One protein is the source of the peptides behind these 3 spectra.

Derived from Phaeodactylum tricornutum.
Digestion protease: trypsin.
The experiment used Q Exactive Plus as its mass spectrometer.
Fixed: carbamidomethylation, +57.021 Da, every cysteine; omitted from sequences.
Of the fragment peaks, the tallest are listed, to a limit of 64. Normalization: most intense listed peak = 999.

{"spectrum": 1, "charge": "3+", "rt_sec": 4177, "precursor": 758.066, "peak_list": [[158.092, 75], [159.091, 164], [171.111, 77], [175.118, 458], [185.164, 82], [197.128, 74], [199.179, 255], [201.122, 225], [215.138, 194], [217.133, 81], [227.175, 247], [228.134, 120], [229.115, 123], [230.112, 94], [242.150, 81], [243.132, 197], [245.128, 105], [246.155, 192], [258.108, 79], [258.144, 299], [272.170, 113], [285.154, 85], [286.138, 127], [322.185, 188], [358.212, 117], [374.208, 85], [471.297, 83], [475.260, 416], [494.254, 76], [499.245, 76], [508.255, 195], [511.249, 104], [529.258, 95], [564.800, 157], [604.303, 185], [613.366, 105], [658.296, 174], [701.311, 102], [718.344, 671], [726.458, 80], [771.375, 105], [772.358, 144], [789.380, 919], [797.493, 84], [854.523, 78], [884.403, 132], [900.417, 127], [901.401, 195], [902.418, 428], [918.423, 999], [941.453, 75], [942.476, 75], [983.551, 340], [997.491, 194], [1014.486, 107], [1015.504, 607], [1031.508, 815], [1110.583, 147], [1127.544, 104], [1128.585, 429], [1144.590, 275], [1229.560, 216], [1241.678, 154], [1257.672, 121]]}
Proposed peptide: EGKVDEPFLLLLEANETQAR (confident)
Peak labels: 918.423 is y8, 789.380 is y7, 1031.508 is y9, 718.344 is y6, 1015.504 is b9, 175.118 is y1, 1128.585 is b10, 902.418 is b8, 475.260 is y4, 1144.590 is y10, 199.179 is int(LL-28), 227.175 is int(LL), 243.132 is int(LE), 901.401 is y8-17, 508.255 is b9^2, 215.138 is int(LE-28), 997.491 is b9-18, 246.155 is y2, 604.303 is y5, 658.296 is b6, 564.800 is b10^2, 1241.678 is b11, 1110.583 is b10-18, 772.358 is y7-17, 884.403 is b8-18, 900.417 is y8-18, 1257.672 is y11, 358.212 is int(PFL), 1014.486 is y9-17, 245.128 is int(PF), 771.375 is y7-18, 511.249 is b5-18, 701.311 is y6-17, 529.258 is b5, 230.112 is int(TQ), 471.297 is int(PFLL), 217.133 is int(PF-28), 158.092 is y1-17

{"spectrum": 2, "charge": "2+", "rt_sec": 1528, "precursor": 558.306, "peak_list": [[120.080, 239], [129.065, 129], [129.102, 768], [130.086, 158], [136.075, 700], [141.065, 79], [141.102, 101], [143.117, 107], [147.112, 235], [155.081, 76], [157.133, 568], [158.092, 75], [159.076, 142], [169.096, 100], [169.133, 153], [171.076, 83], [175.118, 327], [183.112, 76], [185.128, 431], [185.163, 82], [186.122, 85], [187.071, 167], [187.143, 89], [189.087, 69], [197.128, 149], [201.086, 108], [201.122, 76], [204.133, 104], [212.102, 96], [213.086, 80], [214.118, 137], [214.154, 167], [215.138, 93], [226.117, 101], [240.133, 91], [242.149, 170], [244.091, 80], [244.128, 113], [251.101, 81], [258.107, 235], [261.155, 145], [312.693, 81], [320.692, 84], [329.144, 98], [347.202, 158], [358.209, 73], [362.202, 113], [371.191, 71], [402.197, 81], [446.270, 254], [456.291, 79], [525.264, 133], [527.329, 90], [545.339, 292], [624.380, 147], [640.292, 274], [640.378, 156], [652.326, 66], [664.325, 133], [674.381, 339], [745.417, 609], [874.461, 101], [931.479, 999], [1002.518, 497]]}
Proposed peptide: IAGEAEVVATR (confident)
Peak labels: 931.479 is y9, 745.417 is y7, 157.133 is a2, 1002.518 is y10, 185.128 is b2, 674.381 is y6, 175.118 is y1, 545.339 is y5, 446.270 is y4, 258.107 is int(AGE), 242.149 is b3, 214.154 is a3, 187.071 is int(GE), 347.202 is y3, 159.076 is int(GE-28), 129.065 is int(AG), 201.086 is int(EA), 874.461 is y8, 329.144 is int(AGEA), 527.329 is y5-18, 158.092 is y1-17, 371.191 is b4, 652.326 is b7-18

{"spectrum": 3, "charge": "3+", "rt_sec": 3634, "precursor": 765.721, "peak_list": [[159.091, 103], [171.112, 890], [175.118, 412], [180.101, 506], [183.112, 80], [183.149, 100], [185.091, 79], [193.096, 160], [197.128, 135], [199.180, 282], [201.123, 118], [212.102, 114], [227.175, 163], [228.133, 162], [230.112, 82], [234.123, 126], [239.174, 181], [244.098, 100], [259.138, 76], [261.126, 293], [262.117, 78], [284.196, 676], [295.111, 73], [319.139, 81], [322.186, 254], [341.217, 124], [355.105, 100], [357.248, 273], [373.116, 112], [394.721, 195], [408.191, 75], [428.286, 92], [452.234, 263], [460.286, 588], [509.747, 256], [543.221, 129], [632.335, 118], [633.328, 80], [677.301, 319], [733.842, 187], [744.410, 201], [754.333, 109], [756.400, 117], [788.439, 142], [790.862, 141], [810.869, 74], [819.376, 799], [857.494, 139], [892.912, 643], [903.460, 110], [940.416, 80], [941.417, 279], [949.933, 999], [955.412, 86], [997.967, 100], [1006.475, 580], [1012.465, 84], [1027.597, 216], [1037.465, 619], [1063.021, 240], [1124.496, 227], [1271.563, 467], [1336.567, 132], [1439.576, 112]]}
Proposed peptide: AVLLNFGNLGYDDDRGDLATR (confident)
Peak labels: 949.933 is y17^2, 171.112 is b2, 819.376 is y15^2, 284.196 is b3, 892.912 is y16^2, 460.286 is y4, 1006.475 is y18^2, 175.118 is y1, 677.301 is y12^2, 199.180 is int(LL-28), 941.417 is y17-17^2, 452.234 is y8^2, 509.747 is y9^2, 1063.021 is y19^2, 394.721 is y7^2, 733.842 is y13^2, 227.175 is int(LL), 228.133 is int(LN), 788.439 is y7, 790.862 is y14^2, 1336.567 is y12-17, 234.123 is int(NF-28), 341.217 is int(LLN), 632.335 is y6, 903.460 is y8, 997.967 is y18-17^2, 319.139 is int(NFG), 262.117 is int(NF), 259.138 is y2-17, 810.869 is y15-17^2
Likely co-fragmented peptide: IM[Oxidation]FSPWTESDFR, charge 2, m/z 766.35; its peaks: 261.126 is b2, 322.186 is y2, 408.191 is b3, 754.333 is y6, 940.416 is y7, 1037.465 is y8, 1124.496 is y9, 1271.563 is y10

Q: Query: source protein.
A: Uncharacterized protein (PHATRDRAFT_47215, B7G2V7).

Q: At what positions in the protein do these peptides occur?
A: EGKVDEPFLLLLEANETQAR (312-331), AVLLNFGNLGYDDDRGDLATR (429-449), IAGEAEVVATR (453-463).

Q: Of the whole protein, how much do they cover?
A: They cover 10% of the protein, 52 of its 530 residues.